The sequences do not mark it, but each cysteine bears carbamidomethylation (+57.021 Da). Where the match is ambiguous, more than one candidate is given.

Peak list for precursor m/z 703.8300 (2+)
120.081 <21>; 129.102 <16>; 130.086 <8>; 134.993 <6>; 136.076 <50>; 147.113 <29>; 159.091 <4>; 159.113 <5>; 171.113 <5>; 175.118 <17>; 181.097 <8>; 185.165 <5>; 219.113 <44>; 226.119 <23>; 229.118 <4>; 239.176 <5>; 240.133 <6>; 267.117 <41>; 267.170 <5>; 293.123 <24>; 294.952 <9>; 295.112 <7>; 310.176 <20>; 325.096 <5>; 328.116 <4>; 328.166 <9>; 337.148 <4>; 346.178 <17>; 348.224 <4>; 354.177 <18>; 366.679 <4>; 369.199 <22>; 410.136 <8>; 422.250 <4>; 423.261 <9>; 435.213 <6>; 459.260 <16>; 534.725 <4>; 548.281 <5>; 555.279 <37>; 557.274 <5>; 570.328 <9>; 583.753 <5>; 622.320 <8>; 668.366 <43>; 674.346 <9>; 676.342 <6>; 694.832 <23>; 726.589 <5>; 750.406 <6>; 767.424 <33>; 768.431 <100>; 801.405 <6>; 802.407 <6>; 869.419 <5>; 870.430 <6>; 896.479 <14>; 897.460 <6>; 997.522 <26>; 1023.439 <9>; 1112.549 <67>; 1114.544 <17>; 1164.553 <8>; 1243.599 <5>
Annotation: 175.118: y1, 369.199: y3, 555.279: y4, 668.366: y5, 767.424: y6, 896.479: y7, 997.522: y8, 1112.549: y9, 1243.599: y10, 295.112: b2, 410.136: b3, 750.406: y6-NH3, 267.117: a2, 694.832: precursor-H2O^2+, 229.118: int EV, 136.076: imm Y, 159.091: imm W
Ranking: {"YMDTEVLWGHR": "near certain, 99%"}
Modifications: none
Elemental formula: C63H91N17O18S
Calculated monoisotopic mass: 1405.6449 Da
Precursor error: +0.4 ppm
Share of listed intensity explained: 42%
Cleavages seen: 9 of 10
Organism: Homo sapiens
Residues whose order the peaks leave open: G9-H10

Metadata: Sample species: Homo sapiens. Fragmented using HCD.